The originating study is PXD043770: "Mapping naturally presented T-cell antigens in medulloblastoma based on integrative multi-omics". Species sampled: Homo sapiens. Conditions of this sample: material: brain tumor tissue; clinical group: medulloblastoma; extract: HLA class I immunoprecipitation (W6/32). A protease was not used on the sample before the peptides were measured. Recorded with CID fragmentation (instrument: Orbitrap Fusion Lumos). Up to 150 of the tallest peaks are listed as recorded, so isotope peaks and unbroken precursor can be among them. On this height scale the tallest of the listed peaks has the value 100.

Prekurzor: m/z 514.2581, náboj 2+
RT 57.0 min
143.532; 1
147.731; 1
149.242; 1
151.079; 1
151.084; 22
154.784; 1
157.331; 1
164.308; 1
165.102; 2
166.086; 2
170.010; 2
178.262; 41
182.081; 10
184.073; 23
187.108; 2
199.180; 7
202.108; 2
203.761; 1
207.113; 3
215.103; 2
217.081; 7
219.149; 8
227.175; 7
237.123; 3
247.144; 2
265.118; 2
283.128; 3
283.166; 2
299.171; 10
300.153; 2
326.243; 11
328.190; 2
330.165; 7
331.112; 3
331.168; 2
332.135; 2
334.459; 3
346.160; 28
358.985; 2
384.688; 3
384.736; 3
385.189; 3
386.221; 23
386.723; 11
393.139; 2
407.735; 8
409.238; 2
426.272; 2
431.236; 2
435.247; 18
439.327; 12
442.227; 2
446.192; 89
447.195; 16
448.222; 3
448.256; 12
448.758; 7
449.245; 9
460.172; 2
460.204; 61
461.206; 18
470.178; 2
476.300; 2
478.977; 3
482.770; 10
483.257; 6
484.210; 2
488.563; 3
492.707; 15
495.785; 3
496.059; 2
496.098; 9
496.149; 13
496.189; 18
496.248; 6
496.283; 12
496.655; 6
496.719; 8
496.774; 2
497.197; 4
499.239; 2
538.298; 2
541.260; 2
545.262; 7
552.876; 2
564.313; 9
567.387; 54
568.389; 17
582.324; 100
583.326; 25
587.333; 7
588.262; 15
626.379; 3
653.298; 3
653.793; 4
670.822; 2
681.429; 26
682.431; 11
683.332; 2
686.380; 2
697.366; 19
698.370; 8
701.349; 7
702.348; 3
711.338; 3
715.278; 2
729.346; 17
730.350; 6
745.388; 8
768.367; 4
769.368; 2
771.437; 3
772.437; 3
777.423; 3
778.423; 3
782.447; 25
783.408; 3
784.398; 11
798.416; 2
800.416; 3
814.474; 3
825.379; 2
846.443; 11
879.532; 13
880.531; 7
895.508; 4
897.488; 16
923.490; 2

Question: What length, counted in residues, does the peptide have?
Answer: Residue count: 9.

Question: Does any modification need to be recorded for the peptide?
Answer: No, none to report.

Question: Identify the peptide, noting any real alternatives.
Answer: ALNPSVYTY
Reliability: very high, 99%

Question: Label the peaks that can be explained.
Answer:
182.081  y1
265.118  y2-H2O
283.128  y2
299.171  b3
446.192  y3
447.195  y3 isotope
483.257  b5
545.262  y4
564.313  b6-H2O
582.324  b6
583.326  b6 isotope
711.338  y6-H2O
729.346  y6
730.350  y6 isotope
745.388  b7
825.379  y7-H2O
846.443  b8